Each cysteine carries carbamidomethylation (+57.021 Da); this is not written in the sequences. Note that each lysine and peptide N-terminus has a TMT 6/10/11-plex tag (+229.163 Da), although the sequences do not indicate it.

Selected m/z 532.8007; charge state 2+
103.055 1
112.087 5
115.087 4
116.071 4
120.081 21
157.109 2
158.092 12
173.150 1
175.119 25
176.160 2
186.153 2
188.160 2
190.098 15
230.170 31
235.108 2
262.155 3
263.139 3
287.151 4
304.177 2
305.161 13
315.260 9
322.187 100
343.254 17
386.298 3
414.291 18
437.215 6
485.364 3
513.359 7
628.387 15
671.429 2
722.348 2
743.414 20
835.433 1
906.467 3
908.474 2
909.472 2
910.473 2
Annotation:
mz,ion
322.19,y2
230.17,intact tag
175.12,y1
120.08,imm(F)
743.41,b5
414.29,b2
343.25,b1
628.39,b4
305.16,y2-17
158.09,y1-17
315.26,a1
437.22,y3
112.09,imm(R-17)
386.30,a2
157.11,y1-18
304.18,y2-18
722.35,y6
Peptide call: LAAE[+14.0157]DFR
Confidence: 0.90
Formula: C45[13C]4H78N11[15N]O14 | Monoisotopic mass: 1063.5865 Da | Precursor error: +0.3 ppm | Explained intensity: 82% | Backbone bonds with an ion: 5 of 6 | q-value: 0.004 | Stretches of unproven order: A3-E4

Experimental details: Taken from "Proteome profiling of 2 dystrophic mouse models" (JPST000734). organism=Mus musculus. The sample: strain: C57BL/6 background; material: tibialis anterior muscle; health: mixed: healthy and Duchenne muscular dystrophy models; time: 80 weeks of age; multiplexed genotypes: wild type, mdx, mdx52 (3 mice each); fraction: IEF fraction 26. Proteins were cut into peptides with trypsin. Precursors were fragmented using HCD; instrument: Q Exactive.